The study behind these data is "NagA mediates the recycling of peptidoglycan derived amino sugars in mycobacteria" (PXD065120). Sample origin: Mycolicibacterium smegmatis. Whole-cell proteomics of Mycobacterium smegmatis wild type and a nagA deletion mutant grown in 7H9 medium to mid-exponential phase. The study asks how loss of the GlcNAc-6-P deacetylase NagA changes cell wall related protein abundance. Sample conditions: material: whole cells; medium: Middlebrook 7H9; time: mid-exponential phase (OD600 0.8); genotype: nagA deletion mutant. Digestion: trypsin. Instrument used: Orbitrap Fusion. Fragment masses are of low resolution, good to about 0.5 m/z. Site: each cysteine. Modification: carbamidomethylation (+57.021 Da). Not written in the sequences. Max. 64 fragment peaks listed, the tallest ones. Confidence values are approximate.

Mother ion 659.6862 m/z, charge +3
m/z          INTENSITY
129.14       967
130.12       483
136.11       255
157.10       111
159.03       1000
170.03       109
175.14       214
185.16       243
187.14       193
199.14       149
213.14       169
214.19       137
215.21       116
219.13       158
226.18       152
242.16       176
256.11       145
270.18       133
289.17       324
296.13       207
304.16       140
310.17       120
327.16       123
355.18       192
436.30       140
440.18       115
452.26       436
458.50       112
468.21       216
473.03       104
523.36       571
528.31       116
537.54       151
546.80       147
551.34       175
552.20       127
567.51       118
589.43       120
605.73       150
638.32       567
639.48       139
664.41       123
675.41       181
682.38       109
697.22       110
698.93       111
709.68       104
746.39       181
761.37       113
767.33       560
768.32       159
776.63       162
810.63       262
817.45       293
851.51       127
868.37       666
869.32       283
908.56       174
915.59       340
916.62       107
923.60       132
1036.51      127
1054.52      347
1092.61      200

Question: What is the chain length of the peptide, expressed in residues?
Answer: Number of residues: 18.

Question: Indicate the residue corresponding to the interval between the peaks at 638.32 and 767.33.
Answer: Gap of 129.01 observed, consistent with residue mass 129.04 for glutamate (E).

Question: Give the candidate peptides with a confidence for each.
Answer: IKPGTVLTLWTEDAYGGR, firm

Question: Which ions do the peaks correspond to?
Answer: 175.14 y1, 289.17 y3, 452.26 y4, 523.36 y5, 638.32 y6, 767.33 y7, 868.37 y8, 1054.52 y9, 242.16 b2, 810.63 b8, 923.60 b9, 157.10 y1-H2O, 1036.51 y9-H2O, 136.11 Y immonium, 159.03 W immonium, 639.48 y6 M+1, 768.32 y7 M+1, 869.32 y8 M+1

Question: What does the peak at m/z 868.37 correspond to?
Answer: m/z 868.37 is assigned as y8, that is, the last 8 residues (TEDAYGGR), charge 1+.

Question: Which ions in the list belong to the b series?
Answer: b2, b8 and b9.